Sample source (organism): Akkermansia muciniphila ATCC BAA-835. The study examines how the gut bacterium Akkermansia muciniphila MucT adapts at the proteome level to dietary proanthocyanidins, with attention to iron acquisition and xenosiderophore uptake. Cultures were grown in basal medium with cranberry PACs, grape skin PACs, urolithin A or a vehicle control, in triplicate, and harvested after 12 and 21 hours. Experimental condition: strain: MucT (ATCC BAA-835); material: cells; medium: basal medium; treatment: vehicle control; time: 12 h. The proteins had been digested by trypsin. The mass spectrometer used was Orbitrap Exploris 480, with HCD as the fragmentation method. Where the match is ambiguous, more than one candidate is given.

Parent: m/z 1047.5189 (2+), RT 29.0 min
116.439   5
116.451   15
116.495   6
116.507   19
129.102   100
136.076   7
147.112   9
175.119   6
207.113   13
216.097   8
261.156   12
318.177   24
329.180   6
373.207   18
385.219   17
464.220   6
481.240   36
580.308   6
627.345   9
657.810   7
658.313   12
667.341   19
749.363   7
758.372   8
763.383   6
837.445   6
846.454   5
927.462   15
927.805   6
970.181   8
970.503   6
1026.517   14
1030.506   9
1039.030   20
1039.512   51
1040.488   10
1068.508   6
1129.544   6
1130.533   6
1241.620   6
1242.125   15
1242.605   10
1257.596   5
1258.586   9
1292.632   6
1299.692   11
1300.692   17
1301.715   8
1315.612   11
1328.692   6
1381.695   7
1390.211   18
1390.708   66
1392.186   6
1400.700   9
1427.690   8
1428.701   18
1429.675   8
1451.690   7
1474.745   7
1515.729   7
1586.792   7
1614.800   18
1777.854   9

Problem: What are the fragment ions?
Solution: y1-H2O (129.102), y4 (481.240), y3 (318.177), y6 (667.341), b3 (385.219), b8 (927.462), b9 (1026.517), y2 (261.156), y1 (147.112), b5 (627.345), b13 (1427.690), Y immonium (136.076), b12²⁺ (657.810), y4-NH3 (464.220), y5 (580.308), y8 (837.445), y10 (1068.508), b11 (1257.596)

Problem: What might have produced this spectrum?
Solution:
1. RLDLEGNEVCQGISVYGNK (confidence 99%)

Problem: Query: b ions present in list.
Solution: b3, b5, b8, b9, b11, b12 and b13.